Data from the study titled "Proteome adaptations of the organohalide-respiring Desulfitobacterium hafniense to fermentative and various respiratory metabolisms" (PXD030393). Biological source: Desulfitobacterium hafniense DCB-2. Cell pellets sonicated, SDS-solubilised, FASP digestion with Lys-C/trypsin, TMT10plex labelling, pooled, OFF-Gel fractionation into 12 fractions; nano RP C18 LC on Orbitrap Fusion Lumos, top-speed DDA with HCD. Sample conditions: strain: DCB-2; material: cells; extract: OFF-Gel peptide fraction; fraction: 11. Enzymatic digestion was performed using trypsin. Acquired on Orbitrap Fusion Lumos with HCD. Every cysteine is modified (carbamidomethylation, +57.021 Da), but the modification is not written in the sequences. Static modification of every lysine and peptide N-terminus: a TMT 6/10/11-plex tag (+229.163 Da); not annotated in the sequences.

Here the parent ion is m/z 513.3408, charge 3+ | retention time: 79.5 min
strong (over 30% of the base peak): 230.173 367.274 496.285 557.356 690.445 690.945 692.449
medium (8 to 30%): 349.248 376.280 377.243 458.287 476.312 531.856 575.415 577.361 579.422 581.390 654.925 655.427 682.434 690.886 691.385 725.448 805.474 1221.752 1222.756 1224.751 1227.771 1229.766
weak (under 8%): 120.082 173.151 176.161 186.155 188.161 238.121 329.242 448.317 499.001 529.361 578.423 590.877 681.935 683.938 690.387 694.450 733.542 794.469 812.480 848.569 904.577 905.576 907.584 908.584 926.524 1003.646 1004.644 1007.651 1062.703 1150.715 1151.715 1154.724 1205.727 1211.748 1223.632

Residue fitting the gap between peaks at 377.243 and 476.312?
They sit 99.069 apart, and that matches valine (V) (residue mass 99.068).

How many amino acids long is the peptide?
7 residues.

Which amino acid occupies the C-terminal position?
That is lysine (K).

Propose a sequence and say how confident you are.
FVTIDKK (confidence 98%)

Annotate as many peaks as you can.
120.082 (F immonium), 230.173 (tag ion), 349.248 (a1), 367.274 (y2++), 376.280 (y1), 377.243 (b1), 448.317 (a2), 476.312 (b2), 531.856 (y5++), 577.361 (b3), 581.390 (y6++), 690.445 (b4), 733.542 (y2), 805.474 (b5), 848.569 (y3), 1062.703 (y5)

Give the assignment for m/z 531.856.
Assignment for m/z 531.856: y5++, i.e. the last 5 residues (TIDKK), charge 2+.

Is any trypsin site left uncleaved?
1 skipped, after K6.

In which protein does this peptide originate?
DEAD/DEAH box helicase domain protein (Dhaf_0631, B8FV51), residues 1332 to 1338.